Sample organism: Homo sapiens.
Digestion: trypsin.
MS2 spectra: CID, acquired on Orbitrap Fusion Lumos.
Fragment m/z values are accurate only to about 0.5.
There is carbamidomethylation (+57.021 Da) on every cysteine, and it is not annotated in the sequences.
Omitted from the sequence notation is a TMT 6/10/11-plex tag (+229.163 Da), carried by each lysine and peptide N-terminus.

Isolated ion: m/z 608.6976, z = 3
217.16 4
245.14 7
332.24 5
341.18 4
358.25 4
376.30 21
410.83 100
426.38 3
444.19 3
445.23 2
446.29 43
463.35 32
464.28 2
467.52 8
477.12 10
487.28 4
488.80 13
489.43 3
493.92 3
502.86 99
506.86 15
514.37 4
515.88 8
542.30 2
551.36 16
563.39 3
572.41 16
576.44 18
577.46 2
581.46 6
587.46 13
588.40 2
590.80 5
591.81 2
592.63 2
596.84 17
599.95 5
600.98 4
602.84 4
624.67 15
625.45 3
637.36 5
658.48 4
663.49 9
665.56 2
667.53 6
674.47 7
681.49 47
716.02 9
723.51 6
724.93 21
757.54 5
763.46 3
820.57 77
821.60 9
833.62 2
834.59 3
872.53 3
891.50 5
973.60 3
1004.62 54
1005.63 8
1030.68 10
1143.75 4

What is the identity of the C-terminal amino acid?
Lysine, written K.

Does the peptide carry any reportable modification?
Nope.

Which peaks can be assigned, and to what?
376.30 y1
410.83 y5++
446.29 b6++
463.35 y2
464.28 y2 M+1
467.52 y6++
502.86 b7++
551.36 b3 or b8++
576.44 y3
577.46 y3 M+1
624.67 b9++
637.36 y9++
681.49 b10++
716.02 b11-H2O++
723.51 y4
724.93 b11++
763.46 b5
820.57 y5
821.60 y5 M+1
891.50 b6
1004.62 b7
1005.63 b7 M+1

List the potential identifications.
HLAPDQIPFISK (prob. 0.99)

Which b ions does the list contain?
b5, b6, b7, b9, b10 and b11.

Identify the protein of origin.
WD repeat-containing protein 19 (WDR19, Q8NEZ3), residues 768 to 779.

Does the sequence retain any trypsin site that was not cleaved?
No site was missed.